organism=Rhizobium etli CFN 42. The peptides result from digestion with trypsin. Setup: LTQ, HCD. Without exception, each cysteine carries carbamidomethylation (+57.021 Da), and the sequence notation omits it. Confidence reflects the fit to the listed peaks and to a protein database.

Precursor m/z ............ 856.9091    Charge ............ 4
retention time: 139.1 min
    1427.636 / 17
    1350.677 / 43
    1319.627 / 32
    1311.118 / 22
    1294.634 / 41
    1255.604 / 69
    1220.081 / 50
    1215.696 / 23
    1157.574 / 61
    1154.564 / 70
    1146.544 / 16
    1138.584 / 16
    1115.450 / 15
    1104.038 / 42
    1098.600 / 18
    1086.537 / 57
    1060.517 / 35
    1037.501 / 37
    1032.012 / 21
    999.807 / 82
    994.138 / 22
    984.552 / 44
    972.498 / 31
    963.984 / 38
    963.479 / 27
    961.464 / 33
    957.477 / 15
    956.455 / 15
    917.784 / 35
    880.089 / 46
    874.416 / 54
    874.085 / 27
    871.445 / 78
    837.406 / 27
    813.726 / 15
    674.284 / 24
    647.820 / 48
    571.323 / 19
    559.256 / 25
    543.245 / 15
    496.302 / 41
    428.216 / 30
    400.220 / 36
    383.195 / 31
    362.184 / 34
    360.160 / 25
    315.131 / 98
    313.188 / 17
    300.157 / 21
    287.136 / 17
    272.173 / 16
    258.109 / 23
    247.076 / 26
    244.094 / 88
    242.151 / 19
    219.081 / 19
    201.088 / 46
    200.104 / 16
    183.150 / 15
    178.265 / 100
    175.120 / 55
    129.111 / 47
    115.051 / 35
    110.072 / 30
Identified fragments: [(175.120, "y1"), (496.302, "y4"), (871.445, "y7"), (972.498, "y8"), (1086.537, "y9"), (1157.574, "y10"), (1294.634, "y11"), (647.820, "y11^2"), (963.479, "y18^2"), (1032.012, "y19^2"), (1060.517, "y20^2"), (1104.038, "y21^2"), (1154.564, "y22^2"), (1220.081, "y23^2"), (813.726, "y23^3"), (1255.604, "y24^2"), (837.406, "y24^3"), (1319.627, "y25^2"), (880.089, "y25^3"), (917.784, "y26^3"), (961.464, "y27^3"), (999.807, "y28^3"), (1037.501, "y29^3"), (115.051, "b2"), (244.094, "b3"), (315.131, "b4"), (428.216, "b5"), (543.245, "b6"), (674.284, "b7"), (1311.118, "y25-NH3^2"), (287.136, "a4"), (400.220, "a5"), (200.104, "int. QA"), (201.088, "int. EA"), (219.081, "int. DM-CO"), (242.151, "int. IQ"), (247.076, "int. DM"), (258.109, "int. GEA"), (300.157, "int. ALD"), (313.188, "int. IQA"), (360.160, "int. LDM"), (110.072, "immonium H"), (963.984, "y18^2+i")]
Putative IDs:
1. GGEALDMIQAMTSGHSGSLSTVHANTPYDALHR (prob. 99%)
PTMs: none; Monoisotopic mass: 3423.5936 Da; Mass error: +4.0 ppm; Precursor neutral mass: 3423.607 Da; Order not fixed by the main ion series: S16-V22, P27-D29, A30-H32